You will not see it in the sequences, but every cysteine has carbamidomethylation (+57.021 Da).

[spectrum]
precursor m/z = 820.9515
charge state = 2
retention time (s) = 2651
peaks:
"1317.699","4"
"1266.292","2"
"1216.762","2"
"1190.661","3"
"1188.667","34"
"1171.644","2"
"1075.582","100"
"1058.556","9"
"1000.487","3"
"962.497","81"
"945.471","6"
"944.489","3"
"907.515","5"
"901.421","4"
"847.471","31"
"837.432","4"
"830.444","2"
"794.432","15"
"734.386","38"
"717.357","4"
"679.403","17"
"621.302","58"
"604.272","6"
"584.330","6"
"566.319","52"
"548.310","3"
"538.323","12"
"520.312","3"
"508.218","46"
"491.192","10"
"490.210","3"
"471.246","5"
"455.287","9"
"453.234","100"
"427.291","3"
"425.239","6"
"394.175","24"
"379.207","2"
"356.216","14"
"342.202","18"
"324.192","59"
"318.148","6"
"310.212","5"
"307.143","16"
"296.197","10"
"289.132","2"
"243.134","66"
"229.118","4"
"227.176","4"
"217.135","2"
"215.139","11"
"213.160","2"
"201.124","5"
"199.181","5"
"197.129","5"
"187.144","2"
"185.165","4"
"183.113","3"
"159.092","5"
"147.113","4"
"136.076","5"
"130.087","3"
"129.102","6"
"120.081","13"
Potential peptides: {"[-17.0265]-QVLEILDLIINSCK": "99%"}
PTMs: cyclisation to pyroglutamate on the N-terminus | Formula: C73H125N17O23S | Theoretical neutral mass: 1639.8855 Da | Precursor mass error: +1.8 ppm | Intensity explained: 93% | Bond coverage: 11 of 13 | Measured neutral mass: 1639.888 Da | Residues the ladder does not order: Q1-L3
Fragment assignments:
mz,ion
129.102,y1-H2O+
130.087,y1-NH3+
147.113,y1+
183.113,a2+
185.165,internal VL-CO
199.181,internal IL-CO
201.124,internal LD-CO
213.160,internal VL
215.139,internal LE-CO
227.176,internal IL
229.118,internal LD
243.134,internal LE
289.132,y2-H2O+
296.197,a3+
307.143,y2+
324.192,b3+
342.202,internal VLE
356.216,internal LEI
394.175,y3+
425.239,a4+
453.234,b4+
455.287,internal VLEI
471.246,internal EILD
490.210,y4-H2O+
491.192,y4-NH3+
508.218,y4+
538.323,a5+
548.310,b5-H2O+
566.319,b5+
604.272,y5-NH3+
621.302,y5+
679.403,b6+
717.357,y6-NH3+
734.386,y6+
794.432,b7+
830.444,y7-NH3+
847.471,y7+
907.515,b8+
944.489,y8-H2O+
945.471,y8-NH3+
962.497,y8+
1058.556,y9-NH3+
1075.582,y9+
1171.644,y10-NH3+
1188.667,y10+
1317.699,y11+

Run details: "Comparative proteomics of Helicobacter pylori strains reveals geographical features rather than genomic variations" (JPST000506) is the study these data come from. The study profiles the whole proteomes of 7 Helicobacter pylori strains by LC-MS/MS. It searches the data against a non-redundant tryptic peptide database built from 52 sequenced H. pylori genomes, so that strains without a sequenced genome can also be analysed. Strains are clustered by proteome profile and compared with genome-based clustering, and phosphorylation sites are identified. The sample: organism: Helicobacter pylori. Peptides were generated by digestion with trypsin.